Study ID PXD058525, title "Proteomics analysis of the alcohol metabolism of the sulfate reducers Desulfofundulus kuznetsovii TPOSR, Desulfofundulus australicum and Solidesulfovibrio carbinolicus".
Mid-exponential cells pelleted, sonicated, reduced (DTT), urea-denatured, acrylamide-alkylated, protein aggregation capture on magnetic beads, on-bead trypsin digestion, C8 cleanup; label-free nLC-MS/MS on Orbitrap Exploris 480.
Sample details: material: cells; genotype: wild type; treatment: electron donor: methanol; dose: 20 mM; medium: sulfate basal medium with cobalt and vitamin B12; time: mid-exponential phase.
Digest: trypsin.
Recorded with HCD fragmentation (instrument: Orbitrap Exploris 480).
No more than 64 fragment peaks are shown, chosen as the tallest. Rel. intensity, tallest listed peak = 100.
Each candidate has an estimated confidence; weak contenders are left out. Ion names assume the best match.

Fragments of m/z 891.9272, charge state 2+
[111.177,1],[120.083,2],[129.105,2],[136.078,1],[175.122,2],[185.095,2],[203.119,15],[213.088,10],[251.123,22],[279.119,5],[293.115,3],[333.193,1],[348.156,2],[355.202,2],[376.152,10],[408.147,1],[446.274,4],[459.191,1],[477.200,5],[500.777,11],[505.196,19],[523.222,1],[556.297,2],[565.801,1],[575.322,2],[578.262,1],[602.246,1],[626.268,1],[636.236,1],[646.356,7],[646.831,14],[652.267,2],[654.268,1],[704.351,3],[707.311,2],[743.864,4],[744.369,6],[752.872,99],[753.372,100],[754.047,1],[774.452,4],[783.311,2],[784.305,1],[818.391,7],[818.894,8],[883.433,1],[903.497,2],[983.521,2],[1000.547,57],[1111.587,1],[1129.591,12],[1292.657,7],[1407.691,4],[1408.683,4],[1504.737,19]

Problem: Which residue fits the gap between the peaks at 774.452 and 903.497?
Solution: The distance between the peaks is 129.045, which fits the residue mass of glutamate (E), 129.043.

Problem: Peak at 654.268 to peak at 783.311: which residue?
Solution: Peak-to-peak difference 129.043; matches glutamate (E), residue mass 129.043.

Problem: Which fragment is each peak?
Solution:
175.122 → y1 +R
333.193 → y3 +AS
446.274 → y4 +L
575.322 → y5 +E
646.356 → y6 +A
774.452 → y7 +K
903.497 → y8 +E
1000.547 → y9 +P
500.777 → y9(2+)
1129.591 → y10 +E
1292.657 → y11 +Y
646.831 → y11(2+)
1407.691 → y12 +D
704.351 → y12(2+)
1504.737 → y13 +P
752.872 → y13(2+)
818.391 → y14(2+) +M
279.119 → b2 +FM
654.268 → b5 +PDY
783.311 → b6 +E
983.521 → y9-NH3
1111.587 → y10-H2O
556.297 → y10-H2O(2+)
743.864 → y13-H2O(2+)
744.369 → y13-NH3(2+)
251.123 → a2
626.268 → a5
185.095 → int(PD-CO)
213.088 → int(PD)
293.115 → int(YE)
355.202 → int(PEK)
376.152 → int(PDY)
505.196 → int(PDYE)
602.246 → int(PDYEP)
120.083 → imm(F)
136.078 → imm(Y)
753.372 → y13(2+) isotope
818.894 → y14(2+) isotope
1408.683 → y12 isotope

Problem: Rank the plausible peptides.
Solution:
#1 FMPDYEPEKAELASR	99%